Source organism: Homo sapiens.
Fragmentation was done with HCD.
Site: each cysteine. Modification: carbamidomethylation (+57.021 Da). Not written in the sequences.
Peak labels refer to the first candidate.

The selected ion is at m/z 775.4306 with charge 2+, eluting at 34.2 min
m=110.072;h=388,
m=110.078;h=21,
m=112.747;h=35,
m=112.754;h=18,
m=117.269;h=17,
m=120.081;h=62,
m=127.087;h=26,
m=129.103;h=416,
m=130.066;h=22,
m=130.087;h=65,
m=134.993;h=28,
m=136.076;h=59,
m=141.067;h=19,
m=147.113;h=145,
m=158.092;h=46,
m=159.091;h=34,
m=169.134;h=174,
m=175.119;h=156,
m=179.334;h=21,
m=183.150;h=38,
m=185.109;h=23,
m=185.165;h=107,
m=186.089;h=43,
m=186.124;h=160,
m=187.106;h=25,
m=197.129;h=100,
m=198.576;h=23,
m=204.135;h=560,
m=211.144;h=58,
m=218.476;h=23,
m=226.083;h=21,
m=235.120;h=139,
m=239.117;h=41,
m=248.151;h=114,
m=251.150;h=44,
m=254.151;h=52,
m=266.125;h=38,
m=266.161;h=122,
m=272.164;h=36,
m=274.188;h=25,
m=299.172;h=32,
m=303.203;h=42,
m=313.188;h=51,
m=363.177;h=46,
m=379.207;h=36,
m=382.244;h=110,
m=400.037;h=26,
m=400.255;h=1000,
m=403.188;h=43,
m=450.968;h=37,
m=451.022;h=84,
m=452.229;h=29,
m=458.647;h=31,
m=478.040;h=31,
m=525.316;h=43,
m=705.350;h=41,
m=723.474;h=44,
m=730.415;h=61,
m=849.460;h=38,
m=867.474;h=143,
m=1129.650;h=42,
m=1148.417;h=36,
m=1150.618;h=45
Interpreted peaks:
147.113: y1 +K
204.135: y2 +G
303.203: y3 +V
400.255: y4 +P
723.474: y7 +PLI
1129.650: y10 +KDY
1150.618: b9
129.103: y1-H2O
130.087: y1-NH3
186.124: y2-H2O
187.106: y2-NH3
382.244: y4-H2O
266.125: b2-H2O
403.188: b3-H2O
169.134: internal PV-CO
183.150: internal PL-CO
197.129: internal PV
211.144: internal PL
235.120: internal PH
254.151: internal PVG
266.161: internal HK
110.072: immonium H
136.076: immonium Y
159.091: immonium W
Assignment: WPHKDYPLIPVGK (0.99)
Chemical formula: C76H112N18O17
Calculated mass: 1548.8453 Da
Mass error: +0.9 ppm
Intensity explained: 69%
Species: Homo sapiens